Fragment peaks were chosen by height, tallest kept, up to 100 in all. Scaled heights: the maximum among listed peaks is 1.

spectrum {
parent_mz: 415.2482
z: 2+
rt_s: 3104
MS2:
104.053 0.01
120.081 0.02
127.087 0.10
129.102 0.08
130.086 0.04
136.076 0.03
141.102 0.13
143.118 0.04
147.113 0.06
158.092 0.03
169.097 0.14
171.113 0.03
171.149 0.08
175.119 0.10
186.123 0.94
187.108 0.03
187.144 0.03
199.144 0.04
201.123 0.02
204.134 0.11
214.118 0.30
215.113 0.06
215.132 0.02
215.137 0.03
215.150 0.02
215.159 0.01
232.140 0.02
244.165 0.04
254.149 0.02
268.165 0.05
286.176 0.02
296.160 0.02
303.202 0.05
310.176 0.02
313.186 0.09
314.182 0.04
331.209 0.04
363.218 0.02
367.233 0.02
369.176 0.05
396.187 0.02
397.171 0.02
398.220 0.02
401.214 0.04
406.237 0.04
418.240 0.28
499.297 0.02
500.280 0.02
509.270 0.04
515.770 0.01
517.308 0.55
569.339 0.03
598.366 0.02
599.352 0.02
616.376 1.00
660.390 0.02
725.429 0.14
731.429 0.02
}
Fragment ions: y1-NH3 = 158.09, internal-VS-H2O = 169.10, internal-VV-CO = 171.15, y1 = 175.12, a2 = 186.12, internal-VS = 187.11, internal-VV = 199.14, b2 = 214.12, y2-NH3 = 215.11, y2 = 232.14, internal-VVS-H2O = 268.17, internal-VVS = 286.18, b3-NH3 = 296.16, b3 = 313.19, y3-NH3 = 314.18, y3 = 331.21, y4-NH3 = 401.21, y4 = 418.24, y5-NH3 = 500.28, y5 = 517.31, y6-NH3 = 599.35, y6 = 616.38
Sequence: NVVVSVGR [99%]
Modified residues: none
Calculated monoisotopic mass: 828.4818 Da
Precursor mass error: +0.1 ppm
Matched intensity: 74%
Backbone bonds with an ion: 6 of 7
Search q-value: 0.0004
Measured neutral mass: 828.482 Da
Residues the ladder does not order: N1-V2

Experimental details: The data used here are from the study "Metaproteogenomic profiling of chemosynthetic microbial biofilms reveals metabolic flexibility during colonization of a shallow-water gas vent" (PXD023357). Sample details: organism: microbial mat metagenome (Epsilon- and Gammaproteobacteria); material: filamentous microbial biofilm; setting: shallow-water marine gas vent, about 3 m depth; extract: total protein, Laemmli buffer and urea, in-gel trypsin digest; method: label-free nanoLC-MS/MS, C18, Q Exactive HF, data-dependent acquisition. For digestion, trypsin was used.